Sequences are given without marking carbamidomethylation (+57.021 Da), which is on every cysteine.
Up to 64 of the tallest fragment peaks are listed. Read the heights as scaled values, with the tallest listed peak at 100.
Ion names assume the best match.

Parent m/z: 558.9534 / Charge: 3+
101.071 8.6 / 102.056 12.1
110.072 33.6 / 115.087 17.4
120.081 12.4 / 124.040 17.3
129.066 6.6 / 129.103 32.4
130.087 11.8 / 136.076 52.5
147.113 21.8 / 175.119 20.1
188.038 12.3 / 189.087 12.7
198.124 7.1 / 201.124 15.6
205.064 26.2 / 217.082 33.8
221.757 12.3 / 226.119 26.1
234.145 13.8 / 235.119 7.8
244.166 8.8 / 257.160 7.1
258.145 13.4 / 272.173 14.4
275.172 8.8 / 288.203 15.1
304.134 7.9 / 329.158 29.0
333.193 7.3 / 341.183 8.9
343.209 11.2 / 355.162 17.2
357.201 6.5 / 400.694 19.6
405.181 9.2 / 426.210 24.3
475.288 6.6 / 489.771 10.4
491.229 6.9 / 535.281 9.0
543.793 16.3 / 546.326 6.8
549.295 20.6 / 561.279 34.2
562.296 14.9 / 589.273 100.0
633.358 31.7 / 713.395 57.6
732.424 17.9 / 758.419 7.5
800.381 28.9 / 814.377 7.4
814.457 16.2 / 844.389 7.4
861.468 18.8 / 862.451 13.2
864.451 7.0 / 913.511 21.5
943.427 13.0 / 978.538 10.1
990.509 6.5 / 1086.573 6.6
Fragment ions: 101.07 imm(Q), 102.06 imm(E), 129.10 y1-H2O+, 130.09 y1-NH3+, 136.08 imm(Y), 147.11 y1+, 257.16 y2-H2O+, 258.15 y2-NH3+, 275.17 y2+, 329.16 b3+, 355.16 internal PQE, 426.21 b4+, 475.29 y4+, 535.28 y10-NH3++, 543.79 y10++, 546.33 y5+, 561.28 a5+, 589.27 b5+, 633.36 y6+, 732.42 y7+, 814.38 b7+, 861.47 y8+, 943.43 b8+, 1086.57 y10+
Hits:
1. RGDPYPQEVSATVQK [0.99]
Mods: none
Chemical formula: C72H115N21O25
Theoretical neutral mass: 1673.8373 Da
Source protein: Ferrochelatase, mitochondrial (FECH, P22830)

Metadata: The sample analysed here came from Homo sapiens. The sample: material: bladder tissue; method: LC-MS/MS, Q Exactive HF. Peptides were fragmented with HCD.